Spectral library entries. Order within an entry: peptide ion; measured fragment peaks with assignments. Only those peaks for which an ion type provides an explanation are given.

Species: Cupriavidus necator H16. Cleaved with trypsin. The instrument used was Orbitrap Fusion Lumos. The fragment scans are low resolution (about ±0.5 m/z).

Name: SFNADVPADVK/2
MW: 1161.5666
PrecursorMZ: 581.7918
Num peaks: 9
120.1 10 imm F
207.0 100 a(2)
235.0 14 b(2)
349.1 20 b(3)
529.2 69 y(5)
628.3 48 y(6)
743.3 33 y(7)
814.2 10 y(8)
928.3 51 y(9)
Confidence in the match: 0.98

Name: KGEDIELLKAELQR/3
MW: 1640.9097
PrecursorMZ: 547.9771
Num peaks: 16
372.7 16 y(6)++
413.1 30 b(4)-NH3
449.6 19 b(8)++
542.1 28 p-H2O+++
545.1 20 y(4)
606.7 22 y(10)++
616.3 79 y(5)
664.3 25 y(11)++
672.3 23 b(6)
744.4 100 y(6)
745.3 19 y(6) 13C
757.2 85 y(13)++
785.3 56 b(7)
857.5 23 y(7)
898.3 34 b(8)
899.3 21 b(8) 13C
Confidence in the match: 0.99